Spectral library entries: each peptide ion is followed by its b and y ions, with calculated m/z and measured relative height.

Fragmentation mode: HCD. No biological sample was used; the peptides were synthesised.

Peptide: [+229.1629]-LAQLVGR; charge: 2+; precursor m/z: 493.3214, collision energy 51
175.119 ... 73 [y1]
232.140 ... 17 [y2]
331.209 ... 11 [y3]
343.254 ... 72 [b1]
414.291 ... 100 [b2]
444.293 ... 9 [y4]
542.350 ... 96 [b3]
643.389 ... 9 [y6]
655.434 ... 8 [b4]

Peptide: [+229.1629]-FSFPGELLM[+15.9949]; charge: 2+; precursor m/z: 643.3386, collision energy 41
166.053 ... 93 [y1]
279.137 ... 25 [y2]
377.239 ... 23 [b1]
392.221 ... 5 [y3]
464.271 ... 54 [b2]
611.339 ... 92 [b3]
765.413 ... 46 [b5]
894.456 ... 100 [b6]
1007.540 ... 15 [b7]

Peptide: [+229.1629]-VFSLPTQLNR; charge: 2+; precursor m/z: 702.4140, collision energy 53
175.119 ... 55 [y1]
289.162 ... 13 [y2]
329.239 ... 79 [b1]
402.246 ... 8 [y3]
476.307 ... 57 [b2]
530.305 ... 3 [y4]
563.339 ... 100 [b3]
631.352 ... 3 [y5]
676.423 ... 32 [b4]
728.405 ... 12 [y6]

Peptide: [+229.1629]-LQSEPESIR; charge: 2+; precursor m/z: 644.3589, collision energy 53
175.119 ... 100 [y1]
288.203 ... 15 [y2]
343.254 ... 69 [b1]
375.235 ... 33 [y3]
409.206 ... 9 [y7^2]
471.313 ... 63 [b2]
558.345 ... 35 [b3]
601.330 ... 41 [y5]
687.387 ... 42 [b4]
730.373 ... 6 [y6]

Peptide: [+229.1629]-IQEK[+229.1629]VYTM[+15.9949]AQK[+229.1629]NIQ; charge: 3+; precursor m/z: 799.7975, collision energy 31
147.076 ... 21 [y1]
260.160 ... 8 [y2]
343.254 ... 51 [b1]
374.203 ... 4 [y3]
471.313 ... 16 [b2]
479.310 ... 48 [b4^2]
528.845 ... 100 [b5^2]
589.824 ... 3 [y8^2]
600.355 ... 21 [b3]
610.376 ... 95 [b6^2]
660.900 ... 62 [b7^2]
671.355 ... 4 [y9^2]
731.461 ... 29 [y4]
734.418 ... 27 [b8^2]
769.936 ... 18 [b9^2]
833.966 ... 12 [b10^2]
859.520 ... 18 [y5]
899.518 ... 8 [y11^2]
930.557 ... 19 [y6]
957.613 ... 4 [b4]
964.040 ... 3 [y12^2]
1012.594 ... 5 [b11^2]
1028.069 ... 19 [y13^2]
1056.682 ... 5 [b5]
1069.616 ... 5 [b12^2]
1077.592 ... 5 [y7]
1178.640 ... 5 [y8]
1219.745 ... 4 [b6]
1320.793 ... 3 [b7]
1341.703 ... 5 [y9]

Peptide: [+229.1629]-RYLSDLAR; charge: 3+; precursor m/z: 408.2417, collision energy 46
175.119 ... 100 [y1]
193.639 ... 28 [b1^2]
246.156 ... 20 [y2]
275.171 ... 4 [b2^2]
331.713 ... 2 [b3^2]
359.240 ... 55 [y3]
375.229 ... 10 [b4^2]
386.271 ... 7 [b1]
432.742 ... 46 [b5^2]
474.267 ... 9 [y4]
561.299 ... 16 [y5]
674.383 ... 3 [y6]
837.446 ... 6 [y7]

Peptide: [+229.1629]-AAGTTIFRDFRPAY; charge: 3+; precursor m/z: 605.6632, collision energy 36
182.081 ... 10 [y1]
253.118 ... 3 [y2]
301.207 ... 11 [b1]
350.171 ... 20 [y3]
372.244 ... 5 [b2]
429.266 ... 5 [b3]
506.272 ... 3 [y4]
524.311 ... 13 [b8^2]
530.314 ... 16 [b4]
581.825 ... 100 [b9^2]
631.361 ... 44 [b5]
653.341 ... 72 [y5]
655.359 ... 16 [b10^2]
744.445 ... 13 [b6]
757.891 ... 8 [y13^2]
768.367 ... 13 [y6]

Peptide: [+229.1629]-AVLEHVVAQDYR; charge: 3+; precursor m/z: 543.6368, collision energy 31
175.119 ... 2 [y1]
338.182 ... 43 [y2]
390.234 ... 100 [b5^2]
400.276 ... 3 [b2]
439.768 ... 30 [b6^2]
453.209 ... 1 [y3]
489.303 ... 11 [b7^2]
494.254 ... 4 [y8^2]
513.360 ... 4 [b3]
524.821 ... 4 [b8^2]
581.268 ... 3 [y4]
588.851 ... 1 [b9^2]
642.402 ... 26 [b4]
646.364 ... 12 [b10^2]
652.305 ... 13 [y5]
751.373 ... 23 [y6]
779.461 ... 4 [b5]
850.442 ... 7 [y7]

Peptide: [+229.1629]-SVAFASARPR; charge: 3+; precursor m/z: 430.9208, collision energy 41
175.119 ... 26 [y1]
250.159 ... 4 [y4^2]
272.172 ... 28 [y2]
293.675 ... 4 [y5^2]
317.202 ... 34 [b1]
329.193 ... 4 [y6^2]
402.727 ... 6 [y7^2]
416.271 ... 68 [b2]
428.273 ... 2 [y3]
438.246 ... 8 [y8^2]
487.308 ... 100 [b3]
487.780 ... 5 [y9^2]
499.310 ... 3 [y4]
510.295 ... 1 [b8^2]
558.822 ... 2 [b9^2]
586.342 ... 9 [y5]
634.376 ... 25 [b4]
657.379 ... 12 [y6]
705.413 ... 5 [b5]
792.445 ... 2 [b6]
804.448 ... 7 [y7]
875.485 ... 8 [y8]

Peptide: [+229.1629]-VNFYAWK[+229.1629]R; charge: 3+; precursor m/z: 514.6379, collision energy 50
175.119 ... 61 [y1]
329.239 ... 45 [b1]
395.250 ... 2 [y4^2]
443.282 ... 100 [b2]
532.377 ... 3 [y2]
590.350 ... 40 [b3]
718.456 ... 1 [y3]
753.413 ... 16 [b4]
789.493 ... 3 [y4]
824.450 ... 7 [b5]
952.557 ... 2 [y5]
1213.668 ... 3 [y7]

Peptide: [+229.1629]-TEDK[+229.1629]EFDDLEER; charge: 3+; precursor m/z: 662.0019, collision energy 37
175.119 ... 12 [y1]
304.162 ... 16 [y2]
331.218 ... 2 [b1]
460.260 ... 2 [b2]
466.776 ... 1 [b4^2]
531.298 ... 5 [b5^2]
546.288 ... 12 [y4]
575.287 ... 9 [b3]
604.832 ... 2 [b6^2]
661.315 ... 8 [y5]
662.345 ... 100 [b7^2]
705.359 ... 9 [y9^2]
719.859 ... 31 [b8^2]
762.873 ... 2 [y10^2]
776.401 ... 7 [b9^2]
827.394 ... 3 [y11^2]
840.922 ... 14 [b10^2]
905.443 ... 9 [b11^2]
923.411 ... 2 [y7]
1052.453 ... 1 [y8]